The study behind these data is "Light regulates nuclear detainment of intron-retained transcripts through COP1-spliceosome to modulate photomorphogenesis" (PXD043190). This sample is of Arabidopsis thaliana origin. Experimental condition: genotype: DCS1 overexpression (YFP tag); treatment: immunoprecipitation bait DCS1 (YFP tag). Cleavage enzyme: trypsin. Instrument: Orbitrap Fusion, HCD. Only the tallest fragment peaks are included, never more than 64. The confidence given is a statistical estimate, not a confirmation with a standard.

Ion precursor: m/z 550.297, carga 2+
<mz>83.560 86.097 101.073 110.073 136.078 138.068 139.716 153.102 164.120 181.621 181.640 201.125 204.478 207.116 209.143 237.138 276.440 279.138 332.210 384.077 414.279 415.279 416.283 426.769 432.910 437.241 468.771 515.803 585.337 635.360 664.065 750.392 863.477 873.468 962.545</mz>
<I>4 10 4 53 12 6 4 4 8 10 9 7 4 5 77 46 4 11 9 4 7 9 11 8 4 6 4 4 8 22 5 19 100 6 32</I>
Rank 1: HVLDSLRPY (firm, 99%)
Elemental formula: C50H78N14O14; Calculated monoisotopic mass: 1098.5822 Da; Share of listed intensity explained: 74%; Peptide ends: one end was not made by the enzyme; Residues the ladder does not order: S5-R7, P8-Y9
Assignments: 863.477 y7, 209.143 a2, 110.073 imm. H, 237.138 b2, 962.545 y8, 635.360 y5, 750.392 y6, 136.078 imm. Y, 279.138 y2, 86.097 imm. L/I, 332.210 b3-H2O, 201.125 int. SL